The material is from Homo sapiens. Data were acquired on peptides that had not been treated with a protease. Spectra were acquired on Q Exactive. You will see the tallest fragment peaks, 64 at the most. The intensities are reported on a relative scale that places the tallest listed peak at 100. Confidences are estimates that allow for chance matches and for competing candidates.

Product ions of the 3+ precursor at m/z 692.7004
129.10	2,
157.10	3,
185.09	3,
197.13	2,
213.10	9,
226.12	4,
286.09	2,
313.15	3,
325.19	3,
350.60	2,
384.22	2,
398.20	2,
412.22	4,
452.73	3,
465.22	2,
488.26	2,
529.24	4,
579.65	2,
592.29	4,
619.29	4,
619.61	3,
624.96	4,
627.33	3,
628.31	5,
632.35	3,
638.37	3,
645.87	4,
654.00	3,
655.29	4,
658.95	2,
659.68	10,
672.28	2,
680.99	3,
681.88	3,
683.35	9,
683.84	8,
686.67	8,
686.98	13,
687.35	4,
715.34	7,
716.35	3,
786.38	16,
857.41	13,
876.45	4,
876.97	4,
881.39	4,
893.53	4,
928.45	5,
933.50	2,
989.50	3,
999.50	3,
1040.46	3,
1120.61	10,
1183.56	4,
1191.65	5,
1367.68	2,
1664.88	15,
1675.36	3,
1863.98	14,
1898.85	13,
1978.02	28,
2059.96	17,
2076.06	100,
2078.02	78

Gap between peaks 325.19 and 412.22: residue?
A difference of 87.03 is observed; it matches serine (S), residue mass 87.03.

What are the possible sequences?
VPQSPKAGKPSAAAASVSTQHG (confidence 99%)

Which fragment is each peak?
[(197.13, "b2+"), (213.10, "y2+"), (313.15, "internal PQS"), (325.19, "b3+"), (384.22, "a4+"), (398.20, "internal PSAAA"), (412.22, "b4+"), (529.24, "y5+"), (592.29, "y13++"), (627.33, "y20+++"), (628.31, "y6+"), (645.87, "b14++"), (659.68, "y21+++"), (715.34, "y7+"), (786.38, "y8+"), (857.41, "y9+"), (876.45, "y19++"), (893.53, "b9+"), (928.45, "y10+"), (999.50, "y11+"), (1183.56, "y13+"), (1664.88, "y18+"), (1863.98, "b20+")]